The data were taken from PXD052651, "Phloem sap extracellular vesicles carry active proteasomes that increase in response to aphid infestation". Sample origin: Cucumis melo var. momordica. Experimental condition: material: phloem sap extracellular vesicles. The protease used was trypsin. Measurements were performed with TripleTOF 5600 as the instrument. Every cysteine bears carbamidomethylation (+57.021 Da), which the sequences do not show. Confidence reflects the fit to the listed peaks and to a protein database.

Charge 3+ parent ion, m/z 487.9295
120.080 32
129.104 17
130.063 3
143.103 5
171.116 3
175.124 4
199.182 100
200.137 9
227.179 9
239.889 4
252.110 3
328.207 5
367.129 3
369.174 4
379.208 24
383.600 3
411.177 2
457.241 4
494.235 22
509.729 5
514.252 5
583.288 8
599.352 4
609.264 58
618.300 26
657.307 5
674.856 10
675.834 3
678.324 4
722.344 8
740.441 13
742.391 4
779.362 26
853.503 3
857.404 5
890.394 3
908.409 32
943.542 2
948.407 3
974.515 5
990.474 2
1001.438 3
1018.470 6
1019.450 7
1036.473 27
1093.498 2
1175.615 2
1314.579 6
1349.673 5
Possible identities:
* LIAKQEGLDDGFR [0.99]
Mods: none | Cleavages seen: 9 of 12 | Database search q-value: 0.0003 | Protein match: 14 kDa zinc-binding protein (E5676_scaffold352G006060, A0A5A7UFH9) | Protein's organism: Cucumis melo | Precursor neutral mass: 1460.767 Da
Peak labels:
120.080,immonium F
199.182,a2+
200.137,internal AK
227.179,b2+
379.208,y3+
457.241,internal AKQE
494.235,y4+
509.729,y9-H2O++
609.264,y5+
618.300,y11++
674.856,y12++
722.344,y6+
740.441,b7+
779.362,y7+
853.503,b8+
890.394,y8-H2O+
908.409,y8+
1018.470,y9-H2O+
1019.450,y9-NH3+
1036.473,y9+